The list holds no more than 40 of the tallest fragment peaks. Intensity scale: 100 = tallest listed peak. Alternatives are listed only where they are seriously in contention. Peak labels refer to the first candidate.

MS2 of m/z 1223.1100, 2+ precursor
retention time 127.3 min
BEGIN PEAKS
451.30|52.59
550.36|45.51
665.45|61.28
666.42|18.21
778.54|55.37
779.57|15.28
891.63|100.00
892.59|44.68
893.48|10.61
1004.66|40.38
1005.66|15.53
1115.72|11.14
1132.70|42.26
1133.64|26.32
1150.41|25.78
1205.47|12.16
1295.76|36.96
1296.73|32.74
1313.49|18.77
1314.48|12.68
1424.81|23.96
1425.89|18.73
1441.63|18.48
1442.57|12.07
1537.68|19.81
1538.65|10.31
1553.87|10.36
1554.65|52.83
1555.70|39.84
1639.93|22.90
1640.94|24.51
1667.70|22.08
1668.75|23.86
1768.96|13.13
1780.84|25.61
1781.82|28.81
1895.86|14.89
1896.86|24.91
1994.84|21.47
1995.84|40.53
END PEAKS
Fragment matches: 451.30 -> y(1), 550.36 -> y(2), 665.45 -> y(3), 778.54 -> y(4), 891.63 -> y(5), 1004.66 -> y(6), 1132.70 -> y(7), 1295.76 -> y(8), 1424.81 -> y(9), 1639.93 -> y(11), 1150.41 -> b(9), 1313.49 -> b(10), 1441.63 -> b(11), 1554.65 -> b(12), 1667.70 -> b(13), 1780.84 -> b(14), 1895.86 -> b(15), 1994.84 -> b(16), 1115.72 -> y(7)-NH3, 1537.68 -> b(12)-NH3, 666.42 -> y(3) 13C, 779.57 -> y(4) 13C, 892.59 -> y(5) 13C, 1005.66 -> y(6) 13C, 1133.64 -> y(7) 13C, 1296.73 -> y(8) 13C, 1314.48 -> b(10) 13C, 1425.89 -> y(9) 13C, 1442.57 -> b(11) 13C, 1538.65 -> b(12)-NH3 13C, 1555.70 -> b(12) 13C, 1640.94 -> y(11) 13C, 1668.75 -> b(13) 13C, 1781.82 -> b(14) 13C
Rank 1: C(cam)EMEQQSQEYQILLDVK(tmtpro), 99%
Modifications: carbamidomethylation on C1 and a TMTpro tag on K17 | Error: +6.8 ppm | Matched intensity: 90% | Cleavages seen: 10 of 16 | Protein: Keratin, type I cytoskeletal 16 (KRT16, P08779) | Protein positions: 391-407 | Measured neutral mass: 2444.205 Da | Residues the ladder does not order: C1-Q6, S7-Q8

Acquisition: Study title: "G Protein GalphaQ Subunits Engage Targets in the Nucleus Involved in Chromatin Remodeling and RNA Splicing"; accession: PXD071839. This sample is of Homo sapiens origin. The proteins had been digested by trypsin. Mass spectrometer: Orbitrap Fusion. Fragmentation method: CID. Expect fragment mass errors of up to 0.5 m/z.